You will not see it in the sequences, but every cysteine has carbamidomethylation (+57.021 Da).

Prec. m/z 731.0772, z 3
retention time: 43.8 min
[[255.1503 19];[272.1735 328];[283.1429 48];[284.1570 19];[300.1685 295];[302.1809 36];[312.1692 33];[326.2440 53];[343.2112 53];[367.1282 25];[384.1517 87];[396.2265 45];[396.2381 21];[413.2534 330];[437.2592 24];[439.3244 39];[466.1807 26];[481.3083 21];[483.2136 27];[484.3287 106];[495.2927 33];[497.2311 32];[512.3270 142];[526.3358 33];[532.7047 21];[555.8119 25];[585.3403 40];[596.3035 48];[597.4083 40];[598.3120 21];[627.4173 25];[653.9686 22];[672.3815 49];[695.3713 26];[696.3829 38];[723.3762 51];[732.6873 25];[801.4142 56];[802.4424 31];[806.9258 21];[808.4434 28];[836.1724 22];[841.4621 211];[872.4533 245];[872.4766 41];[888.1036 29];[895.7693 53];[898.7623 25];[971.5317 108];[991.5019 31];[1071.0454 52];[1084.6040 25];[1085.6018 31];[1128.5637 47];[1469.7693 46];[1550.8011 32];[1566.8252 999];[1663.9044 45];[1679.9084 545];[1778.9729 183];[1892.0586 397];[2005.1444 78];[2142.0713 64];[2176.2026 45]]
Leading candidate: WLLVLPNGDVLVAESNKPAR - 99%
Mods: none
Molecular formula: C100H163N27O28
Monoisotopic mass: 2190.2161 Da
Precursor error: -2.9 ppm
Intensity explained: 74%
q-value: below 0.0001
Protein: L-sorbosone dehydrogenase (CCNA_00817, A0A0H3C4N5)
Position in protein: 85-104
Organism: Caulobacter vibrioides
Order not shown by the fragments: N7-V10, N16-K17, P18-R20
Marked peaks: 272.1735: a2; 300.1685: b2; 326.2440: int(LLV); 343.2112: y3; 384.1517: int(PNGD); 413.2534: b3; 439.3244: int(LLVL); 484.3287: a4; 512.3270: b4; 585.3403: y5; 596.3035: int(PNGDVL); 672.3815: y6; 801.4142: y7; 872.4533: y8; 971.5317: y9; 1084.6040: y10; 1085.6018: y10+i; 1469.7693: y14; 1566.8252: y15; 1679.9084: y16; 1778.9729: y17; 1892.0586: y18; 2005.1444: y19

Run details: The sample analysed here came from Caulobacter vibrioides NA1000. Experimental condition: strain: NA1000; material: whole cells. Digested with trypsin. Mass spectrometer used: timsTOF Pro.